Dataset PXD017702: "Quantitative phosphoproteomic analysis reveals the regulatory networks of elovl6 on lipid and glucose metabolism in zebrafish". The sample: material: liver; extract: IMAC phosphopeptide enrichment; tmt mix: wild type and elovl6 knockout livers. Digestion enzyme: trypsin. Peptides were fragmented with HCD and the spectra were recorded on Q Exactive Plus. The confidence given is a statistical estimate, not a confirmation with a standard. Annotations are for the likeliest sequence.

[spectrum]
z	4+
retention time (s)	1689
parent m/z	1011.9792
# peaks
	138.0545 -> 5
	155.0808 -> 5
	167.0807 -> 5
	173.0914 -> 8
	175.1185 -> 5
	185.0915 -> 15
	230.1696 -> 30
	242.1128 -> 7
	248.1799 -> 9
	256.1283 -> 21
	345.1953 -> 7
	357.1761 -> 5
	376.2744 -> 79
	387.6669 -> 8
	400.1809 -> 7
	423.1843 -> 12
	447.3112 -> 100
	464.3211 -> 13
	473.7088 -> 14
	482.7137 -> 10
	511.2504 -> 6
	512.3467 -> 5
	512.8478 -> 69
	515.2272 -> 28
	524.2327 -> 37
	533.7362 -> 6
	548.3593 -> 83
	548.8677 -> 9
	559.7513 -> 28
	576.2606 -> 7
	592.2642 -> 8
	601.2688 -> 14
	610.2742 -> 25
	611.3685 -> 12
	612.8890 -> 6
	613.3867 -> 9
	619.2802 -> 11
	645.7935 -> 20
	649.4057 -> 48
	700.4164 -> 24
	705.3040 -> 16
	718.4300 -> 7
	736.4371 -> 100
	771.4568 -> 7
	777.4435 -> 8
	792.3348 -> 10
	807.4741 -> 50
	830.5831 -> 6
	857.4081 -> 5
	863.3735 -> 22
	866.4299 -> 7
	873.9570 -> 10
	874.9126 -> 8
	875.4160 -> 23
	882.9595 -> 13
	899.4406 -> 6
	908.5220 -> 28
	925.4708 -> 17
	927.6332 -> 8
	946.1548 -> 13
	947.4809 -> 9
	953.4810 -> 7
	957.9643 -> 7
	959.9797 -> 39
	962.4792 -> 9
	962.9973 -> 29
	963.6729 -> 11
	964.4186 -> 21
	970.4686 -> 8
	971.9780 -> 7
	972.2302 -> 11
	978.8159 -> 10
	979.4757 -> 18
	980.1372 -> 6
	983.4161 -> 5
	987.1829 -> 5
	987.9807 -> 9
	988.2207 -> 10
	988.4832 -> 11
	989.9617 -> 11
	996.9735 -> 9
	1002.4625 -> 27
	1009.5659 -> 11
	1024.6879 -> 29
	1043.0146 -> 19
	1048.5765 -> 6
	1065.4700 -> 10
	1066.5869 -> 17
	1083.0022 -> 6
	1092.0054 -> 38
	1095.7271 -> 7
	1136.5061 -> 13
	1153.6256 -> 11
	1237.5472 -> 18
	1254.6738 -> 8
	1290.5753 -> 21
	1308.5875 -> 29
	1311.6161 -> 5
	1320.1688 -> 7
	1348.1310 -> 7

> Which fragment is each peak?
736.4371 is y5, 447.3112 is y2, 548.3593 is y3, 376.2744 is y1, 807.4741 is y6, 649.4057 is y4, 959.9797 is b15-H3PO4 2+, 1092.0054 is b17-H3PO4 2+, 230.1696 is whole tag, 1308.5875 is b11, 908.5220 is y7, 863.3735 is b6, 256.1283 is int APS, 964.4186 is b7, 1290.5753 is b11-H2O, 1237.5472 is b10, 925.4708 is b14 2+, 1066.5869 is y9, 705.3040 is b4, 185.0915 is int PS, 1136.5061 is b9, 882.9595 is y17 2+, 1009.5659 is y8, 1153.6256 is y10, 1065.4700 is b8, 792.3348 is b5, 873.9570 is y17-H2O 2+, 613.3867 is int APSK[TMT6plex], 1254.6738 is y11, 970.4686 is y25 3+, 173.0914 is int AT, 1320.1688 is y23-H3PO4 2+, 718.4300 is y5-H2O, 576.2606 is b3, 345.1953 is b1, 1048.5765 is y9-H2O, 511.2504 is int PPSSAA, 155.0808 is int AT-H2O, 357.1761 is int TAPS, 1311.6161 is b22-H3PO4 2+, 167.0807 is int PS-H2O

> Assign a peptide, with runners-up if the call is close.
- [TMT6plex]-DC[Carbamidomethyl]AESATTATAPSK[TMT6plex]S[Phospho]PS[Phospho]PPSSAATSGTTASTTAK[TMT6plex] [0.90]

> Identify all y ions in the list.
y1, y2, y3, y4, y5, y6, y7, y8, y9, y10, y11, y17 and y25.